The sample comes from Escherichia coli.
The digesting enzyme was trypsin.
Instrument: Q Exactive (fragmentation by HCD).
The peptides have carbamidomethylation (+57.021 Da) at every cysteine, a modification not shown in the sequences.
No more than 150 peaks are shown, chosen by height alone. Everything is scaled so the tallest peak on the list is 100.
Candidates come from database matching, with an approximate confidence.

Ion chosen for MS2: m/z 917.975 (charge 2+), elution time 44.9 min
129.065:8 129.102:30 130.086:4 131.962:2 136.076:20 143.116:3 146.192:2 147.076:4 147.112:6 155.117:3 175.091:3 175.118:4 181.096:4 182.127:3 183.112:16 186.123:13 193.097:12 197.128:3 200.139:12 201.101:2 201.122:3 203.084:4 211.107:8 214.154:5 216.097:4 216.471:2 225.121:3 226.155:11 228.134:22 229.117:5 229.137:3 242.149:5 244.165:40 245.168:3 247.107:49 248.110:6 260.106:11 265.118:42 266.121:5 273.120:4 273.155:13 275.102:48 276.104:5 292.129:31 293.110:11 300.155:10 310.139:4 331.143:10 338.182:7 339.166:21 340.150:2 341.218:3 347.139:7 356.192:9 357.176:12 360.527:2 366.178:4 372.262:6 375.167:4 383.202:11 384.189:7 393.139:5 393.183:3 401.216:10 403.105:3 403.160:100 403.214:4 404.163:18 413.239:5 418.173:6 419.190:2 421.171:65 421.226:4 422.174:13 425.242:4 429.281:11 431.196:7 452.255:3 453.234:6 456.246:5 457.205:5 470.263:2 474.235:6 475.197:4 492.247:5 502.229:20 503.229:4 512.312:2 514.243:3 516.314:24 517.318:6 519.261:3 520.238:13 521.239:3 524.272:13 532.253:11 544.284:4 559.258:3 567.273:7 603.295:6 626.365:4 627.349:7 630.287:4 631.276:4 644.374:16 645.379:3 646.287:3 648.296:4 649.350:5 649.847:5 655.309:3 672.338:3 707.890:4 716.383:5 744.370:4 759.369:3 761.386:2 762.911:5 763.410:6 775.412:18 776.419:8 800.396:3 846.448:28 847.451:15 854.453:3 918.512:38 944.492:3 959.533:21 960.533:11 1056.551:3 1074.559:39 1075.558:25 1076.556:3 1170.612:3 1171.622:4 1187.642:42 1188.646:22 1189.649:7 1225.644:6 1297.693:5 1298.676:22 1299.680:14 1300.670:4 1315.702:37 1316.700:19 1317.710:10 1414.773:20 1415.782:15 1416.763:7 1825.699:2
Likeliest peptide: EYQVQLDIAMQSGKPK, 99%
Modified residues: none; Elemental formula: C80H131N21O26S; Share of listed intensity explained: 76%; Bonds covered: 14 of 15; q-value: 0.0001; Protein: Elongation factor Ts (tsf, P0A6P3); Protein's organism: Escherichia coli; Neutral mass: 1833.935 Da; Order not fixed by the main ion series: E1-Y2
Peak annotations:
147.112,y1
244.165,y2
372.262,y3
429.281,y4
516.314,y5
644.374,y6
775.412,y7
846.448,y8
959.533,y9
1074.559,y10
1187.642,y11
1315.702,y12
1414.773,y13
707.890,y13^2+
293.110,b2
421.171,b3
520.238,b4
648.296,b5
761.386,b6
129.102,y1-H2O
130.086,y1-NH3
226.155,y2-H2O
626.365,y6-H2O
627.349,y6-NH3
1056.551,y10-H2O
1170.612,y11-NH3
1297.693,y12-H2O
1298.676,y12-NH3
649.350,y12-H2O^2+
649.847,y12-NH3^2+
762.911,y14-H2O^2+
763.410,y14-NH3^2+
275.102,b2-H2O
403.160,b3-H2O
502.229,b4-H2O
630.287,b5-H2O
631.276,b5-NH3
265.118,a2
492.247,a4
175.091,AM-CO internal
186.123,GK internal
200.139,QV-CO internal
201.122,LD-CO internal
203.084,AM internal
214.154,QL-CO internal
216.097,QS internal
228.134,QV internal
229.117,LD internal
242.149,QL internal
260.106,MQ internal
273.120,QSG internal
273.155,SGK internal
292.129,YQ internal
300.155,DIA internal
331.143,AMQ internal
341.218,VQL internal
347.139,MQS internal
356.192,QVQ internal
357.176,QLD internal
401.216,QSGK internal
413.239,LDIA internal
418.173,AMQS internal
431.196,DIAM internal
456.246,VQLD internal
470.263,QLDI internal
136.076,Y immonium
229.137,QV internal 13C
245.168,y2 13C
266.121,a2 13C
276.104,b2-H2O 13C
404.163,b3-H2O 13C
422.174,b3 13C
503.229,b4-H2O 13C
517.318,y5 13C
521.239,b4 13C
645.379,y6 13C
776.419,y7 13C
847.451,y8 13C
960.533,y9 13C
1075.558,y10 13C
1076.556,y10 13C2
1171.622,y11-NH3 13C
1188.646,y11 13C
1189.649,y11 13C2
1299.680,y12-NH3 13C
1316.700,y12 13C
1317.710,y12 13C2
1415.782,y13 13C